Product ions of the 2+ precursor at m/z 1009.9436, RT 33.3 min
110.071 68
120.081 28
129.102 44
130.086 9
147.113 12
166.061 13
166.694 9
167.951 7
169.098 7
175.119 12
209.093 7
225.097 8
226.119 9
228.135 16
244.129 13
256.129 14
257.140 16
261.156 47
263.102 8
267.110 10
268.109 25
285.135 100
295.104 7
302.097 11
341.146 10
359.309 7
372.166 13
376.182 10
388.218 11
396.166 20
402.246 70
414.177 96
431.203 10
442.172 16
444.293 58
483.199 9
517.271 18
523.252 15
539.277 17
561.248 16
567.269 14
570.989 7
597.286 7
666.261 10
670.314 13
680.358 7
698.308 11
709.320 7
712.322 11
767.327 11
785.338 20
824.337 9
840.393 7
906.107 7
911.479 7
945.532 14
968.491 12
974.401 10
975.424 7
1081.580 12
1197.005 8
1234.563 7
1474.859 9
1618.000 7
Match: FHEFHSPALEDADFDNK
P(correct): 0.99
Mods: none
Molecular formula: C91H123N23O30
Precursor mass error: -3.9 ppm
Matched intensity: 58%
Bond coverage: 11 of 16
Measured neutral mass: 2017.873 Da
Order not shown by the fragments: F1-H2, P7-E10, A12-D13
Explained peaks: 110.071 is imm. H; 120.081 is imm. F; 129.102 is y1-H2O; 130.086 is y1-NH3; 147.113 is y1; 169.098 is PA internal; 225.097 is HS internal; 244.129 is y2-NH3; 256.129 is SPA internal; 257.140 is a2; 261.156 is y2; 263.102 is DF internal; 267.110 is HE internal; 285.135 is b2; 302.097 is DAD internal; 372.166 is FHS internal; 376.182 is y3; 396.166 is b3-H2O; 414.177 is b3; 523.252 is y4; 561.248 is b4; 597.286 is PALEDA internal; 670.314 is a5; 698.308 is b5; 709.320 is y6; 767.327 is b6-H2O; 785.338 is b6; 824.337 is y7; 1234.563 is y11

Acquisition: The sample under study is from Homo sapiens. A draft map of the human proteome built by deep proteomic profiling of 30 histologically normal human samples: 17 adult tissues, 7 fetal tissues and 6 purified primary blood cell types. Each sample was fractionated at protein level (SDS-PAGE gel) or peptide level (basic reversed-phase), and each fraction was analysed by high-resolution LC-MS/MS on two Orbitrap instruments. Conditions of this sample: clinical group: histologically normal; time: adult; material: platelets; extract: basic reversed-phase peptide fractionation; method: basic reversed-phase fractionation, LTQ Orbitrap Velos; fraction: 01. Digestion: trypsin. Acquired with HCD fragmentation.